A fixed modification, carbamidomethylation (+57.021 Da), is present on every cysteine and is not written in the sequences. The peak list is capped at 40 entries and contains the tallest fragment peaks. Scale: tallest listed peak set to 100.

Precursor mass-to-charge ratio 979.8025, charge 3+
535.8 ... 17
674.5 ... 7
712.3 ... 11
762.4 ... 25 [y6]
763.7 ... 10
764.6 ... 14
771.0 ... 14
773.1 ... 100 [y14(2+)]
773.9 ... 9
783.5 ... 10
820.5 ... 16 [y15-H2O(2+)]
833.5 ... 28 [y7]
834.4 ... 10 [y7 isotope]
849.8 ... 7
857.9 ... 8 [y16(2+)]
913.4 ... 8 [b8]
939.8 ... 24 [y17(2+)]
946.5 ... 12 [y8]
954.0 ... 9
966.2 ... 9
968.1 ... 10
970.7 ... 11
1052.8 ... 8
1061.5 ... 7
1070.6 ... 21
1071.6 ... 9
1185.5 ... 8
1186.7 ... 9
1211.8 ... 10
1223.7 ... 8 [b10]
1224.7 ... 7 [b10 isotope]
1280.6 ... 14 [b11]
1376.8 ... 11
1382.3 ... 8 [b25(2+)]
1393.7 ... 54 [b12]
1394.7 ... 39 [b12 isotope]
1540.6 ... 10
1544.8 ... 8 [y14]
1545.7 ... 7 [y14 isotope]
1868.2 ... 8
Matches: {"LLNQEEGEFYGIPVTDDAIANMNDLR": "highly likely"}
Formula: C127H197N33O45S; Theoretical neutral mass: 2936.3862 Da; Bond coverage: 9 of 25; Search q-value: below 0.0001; Measured neutral mass: 2936.386 Da; Stretches of unproven order: L1-E8, P13-A18, N21-L25

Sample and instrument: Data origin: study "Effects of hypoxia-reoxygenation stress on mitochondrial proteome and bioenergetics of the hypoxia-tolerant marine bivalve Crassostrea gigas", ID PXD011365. Sample species: Magallana gigas. The sample: material: gill mitochondria; extract: phosphoprotein-enriched mitochondrial proteins. Digestion: trypsin. Expect fragment mass errors of up to 0.5 m/z.